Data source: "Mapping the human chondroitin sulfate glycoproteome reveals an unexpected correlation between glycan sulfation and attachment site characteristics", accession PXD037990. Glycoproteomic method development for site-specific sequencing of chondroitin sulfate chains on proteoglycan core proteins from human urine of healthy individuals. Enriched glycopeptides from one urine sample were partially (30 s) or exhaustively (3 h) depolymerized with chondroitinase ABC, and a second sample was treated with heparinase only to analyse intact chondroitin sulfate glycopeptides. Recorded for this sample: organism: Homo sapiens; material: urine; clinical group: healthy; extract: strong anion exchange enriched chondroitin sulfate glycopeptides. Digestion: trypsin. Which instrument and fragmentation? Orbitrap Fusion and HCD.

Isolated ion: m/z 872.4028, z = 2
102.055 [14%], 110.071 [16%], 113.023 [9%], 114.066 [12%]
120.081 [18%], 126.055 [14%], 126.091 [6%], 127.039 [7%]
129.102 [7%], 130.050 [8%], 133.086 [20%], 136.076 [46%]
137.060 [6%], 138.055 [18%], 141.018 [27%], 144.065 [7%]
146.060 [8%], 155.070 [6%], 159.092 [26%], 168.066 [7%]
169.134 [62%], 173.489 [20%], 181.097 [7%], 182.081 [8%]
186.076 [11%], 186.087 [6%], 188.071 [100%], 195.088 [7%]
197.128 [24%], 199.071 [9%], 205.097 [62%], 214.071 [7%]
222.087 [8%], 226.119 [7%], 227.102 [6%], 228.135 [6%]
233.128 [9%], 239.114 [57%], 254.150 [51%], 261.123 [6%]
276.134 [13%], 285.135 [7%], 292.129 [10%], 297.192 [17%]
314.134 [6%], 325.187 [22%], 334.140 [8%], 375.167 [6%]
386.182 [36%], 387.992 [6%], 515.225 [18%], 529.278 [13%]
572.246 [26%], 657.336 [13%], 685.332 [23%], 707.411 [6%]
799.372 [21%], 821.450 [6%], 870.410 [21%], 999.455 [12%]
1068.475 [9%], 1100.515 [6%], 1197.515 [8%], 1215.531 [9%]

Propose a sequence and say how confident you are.
THFEGINAESEPVGAW (prob. 99%)

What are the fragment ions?
Imm-E = 102.06; Imm-H = 110.07; Imm-F = 120.08; Imm-W = 159.09; y1 = 205.10; int VGA = 228.14; b2 = 239.11; int PVG = 254.15; y2 = 276.13; int SEP = 314.13; int PVGA = 325.19; int FEG = 334.14; b3 = 386.18; b4 = 515.23; y5 = 529.28; b5 = 572.25; a6 = 657.34; b6 = 685.33; b7 = 799.37; b8 = 870.41; b9 = 999.46; b10-H2O = 1068.48; b11-H2O = 1197.52; b11 = 1215.53

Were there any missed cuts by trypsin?
It has none.